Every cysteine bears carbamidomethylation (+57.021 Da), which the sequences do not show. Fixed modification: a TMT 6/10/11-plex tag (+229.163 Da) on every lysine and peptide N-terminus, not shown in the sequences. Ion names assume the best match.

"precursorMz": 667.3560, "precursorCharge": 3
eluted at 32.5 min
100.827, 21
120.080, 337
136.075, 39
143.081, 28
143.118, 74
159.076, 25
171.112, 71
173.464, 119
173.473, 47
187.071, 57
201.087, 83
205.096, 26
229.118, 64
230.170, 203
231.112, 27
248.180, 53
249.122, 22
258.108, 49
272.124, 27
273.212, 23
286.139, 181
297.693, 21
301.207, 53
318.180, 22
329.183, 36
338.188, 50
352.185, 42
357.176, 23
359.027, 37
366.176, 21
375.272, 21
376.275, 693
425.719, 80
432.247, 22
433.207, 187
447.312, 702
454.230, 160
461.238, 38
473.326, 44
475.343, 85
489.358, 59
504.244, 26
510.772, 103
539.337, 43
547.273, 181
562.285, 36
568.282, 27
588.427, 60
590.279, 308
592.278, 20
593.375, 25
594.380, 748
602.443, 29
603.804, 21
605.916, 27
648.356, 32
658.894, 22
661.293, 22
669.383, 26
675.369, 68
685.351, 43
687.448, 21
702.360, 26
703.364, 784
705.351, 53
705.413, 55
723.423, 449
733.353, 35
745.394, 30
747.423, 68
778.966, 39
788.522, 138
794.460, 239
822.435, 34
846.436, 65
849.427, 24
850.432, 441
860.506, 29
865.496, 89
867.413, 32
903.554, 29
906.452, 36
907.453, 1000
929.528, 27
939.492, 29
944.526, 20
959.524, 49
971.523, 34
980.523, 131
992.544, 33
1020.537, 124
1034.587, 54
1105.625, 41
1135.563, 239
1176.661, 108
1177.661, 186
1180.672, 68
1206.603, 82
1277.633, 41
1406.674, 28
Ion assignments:
  376.28 y1
  447.31 y2
  594.38 y3
  297.69 y3²⁺
  723.42 y4
  794.46 y5
  865.50 y6
  980.52 y7
  301.21 b1
  461.24 b2
  590.28 b3
  703.36 b4
  850.43 b5
  907.45 b6
  1020.54 b7
  1135.56 b8
  1206.60 b9
  1277.63 b10
  1406.67 b11
  705.41 y4-H2O
  685.35 b4-H2O
  273.21 a1
  562.29 a3
  675.37 a4
  822.44 a5
  992.54 a7
  143.08 int. AA
  143.12 int. GI-CO
  159.08 int. DA-CO
  171.11 int. GI
  187.07 int. DA
  201.09 int. AE
  205.10 int. FG
  229.12 int. ID
  258.11 int. DAA
  272.12 int. AAE
  286.14 int. GID
  318.18 int. IFG
  357.18 int. GIDA
  433.21 int. FGID
  120.08 immonium F
  230.17 whole tag
Putative IDs:
- ACEIFGIDAAEFAK, very strong, 99%
Monoisotopic mass: 1999.0490 Da
Mass error: -1.4 ppm
Bond coverage: 13 of 13
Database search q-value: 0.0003
Source protein: Putative myosin MYO2 protein (CTHT_0028070, G0S7G6)
Location: 375-388
Protein's organism: Chaetomium thermophilum
Precursor neutral mass: 1999.046 Da
Likely also present: AMDWLLK/2 at m/z 667.90, with b2 432.25, y2 489.36, b3 547.27, y3 602.44, b4 733.35, y4 788.52, b5 846.44, y5 903.55, b6 959.52, y6 1034.59

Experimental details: The sample analysed here came from Thermochaetoides thermophila. Experimental condition: strain: CGMCC 3.17990; material: mycelium; medium: CCM medium; time: 3 days growth; temperature: 30, 50 and 55 °C mixed in one TMT set; fraction: 1. The digest was prepared with trypsin. Note that the data were acquired on Q Exactive Plus with HCD fragmentation.